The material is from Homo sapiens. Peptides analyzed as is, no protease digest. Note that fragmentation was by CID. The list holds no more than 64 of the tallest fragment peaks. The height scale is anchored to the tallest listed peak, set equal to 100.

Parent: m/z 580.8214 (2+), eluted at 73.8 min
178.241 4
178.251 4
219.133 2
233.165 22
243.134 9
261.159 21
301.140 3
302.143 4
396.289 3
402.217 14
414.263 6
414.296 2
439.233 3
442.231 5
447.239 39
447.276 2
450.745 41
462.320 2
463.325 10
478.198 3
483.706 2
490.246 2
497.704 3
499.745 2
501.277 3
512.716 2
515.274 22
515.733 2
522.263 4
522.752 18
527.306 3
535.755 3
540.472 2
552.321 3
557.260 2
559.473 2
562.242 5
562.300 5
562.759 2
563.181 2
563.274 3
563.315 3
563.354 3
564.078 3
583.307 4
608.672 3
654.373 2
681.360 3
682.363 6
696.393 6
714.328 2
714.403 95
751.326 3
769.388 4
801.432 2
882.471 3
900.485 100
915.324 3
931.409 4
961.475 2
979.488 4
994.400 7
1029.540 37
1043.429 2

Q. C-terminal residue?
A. The residue is leucine or isoleucine (L/I).

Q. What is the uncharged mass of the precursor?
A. (m/z − 1.00728) × 2 = 1159.628 Da.

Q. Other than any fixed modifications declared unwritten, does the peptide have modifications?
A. No.

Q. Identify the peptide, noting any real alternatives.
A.
* FLWPKEVEL 0.99

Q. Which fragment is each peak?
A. 714.403 (y6), 261.159 (b2), 447.239 (b3), 801.432 (b6), 1029.540 (b8), 515.274 (b8(2+)), 243.134 (y2-H2O), 696.393 (y6-H2O), 654.373 (b5-H2O), 233.165 (a2), 583.307 (PKEVE internal)